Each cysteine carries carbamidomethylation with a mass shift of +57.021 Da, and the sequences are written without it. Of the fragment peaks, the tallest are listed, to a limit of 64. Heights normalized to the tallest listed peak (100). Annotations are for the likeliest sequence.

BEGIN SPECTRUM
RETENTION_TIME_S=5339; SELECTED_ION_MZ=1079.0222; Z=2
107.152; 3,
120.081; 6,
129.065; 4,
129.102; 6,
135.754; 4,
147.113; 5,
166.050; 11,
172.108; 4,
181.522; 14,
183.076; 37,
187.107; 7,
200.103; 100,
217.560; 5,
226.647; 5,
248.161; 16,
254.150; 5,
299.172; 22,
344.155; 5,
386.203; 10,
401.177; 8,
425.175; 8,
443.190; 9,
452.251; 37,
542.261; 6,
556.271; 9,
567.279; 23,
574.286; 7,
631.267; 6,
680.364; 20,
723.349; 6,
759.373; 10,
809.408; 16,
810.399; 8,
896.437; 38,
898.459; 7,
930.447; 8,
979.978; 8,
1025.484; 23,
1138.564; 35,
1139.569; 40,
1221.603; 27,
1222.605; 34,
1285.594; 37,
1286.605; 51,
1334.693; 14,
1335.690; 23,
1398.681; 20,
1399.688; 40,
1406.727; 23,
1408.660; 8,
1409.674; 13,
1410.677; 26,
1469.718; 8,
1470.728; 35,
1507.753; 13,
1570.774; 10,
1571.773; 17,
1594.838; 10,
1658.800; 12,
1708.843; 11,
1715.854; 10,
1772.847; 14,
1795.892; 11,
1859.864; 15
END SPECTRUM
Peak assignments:
147.113: y_1
248.161: y_2
452.251: y_4
567.279: y_5
680.364: y_6
809.408: y_7
896.437: y_8
1025.484: y_9
1138.564: y_10
1285.594: y_11
1398.681: y_12
1469.718: y_13
1570.774: y_14
200.103: b_2
299.172: b_3
386.203: b_4
759.373: b_9
129.102: y_1-H2O
1221.603: y_11-CH4SO
1334.693: y_12-CH4SO
183.076: b_2-NH3
172.108: a_2
187.107: int VS
120.081: imm F
1139.569: y_10 isotope
1222.605: y_11-CH4SO isotope
1286.605: y_11 isotope
1335.690: y_12-CH4SO isotope
1571.773: y_14 isotope
Suggested sequence: AQVSGGSTAIM[Oxidation]LESELDGFTK (very strong, 99%)
Monoisotopic mass: 2156.0307 Da; Bonds covered: 16 of 20; Protein's organism: Pisum sativum; Neutral mass: 2156.030 Da

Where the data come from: Material from Lathyrus oleraceus was analysed. Conditions of this sample: material: chloroplast membrane fraction; extract: sucrose gradient membrane fraction, in-gel tryptic digest. The digestion used trypsin. The instrument in this experiment was Orbitrap Eclipse.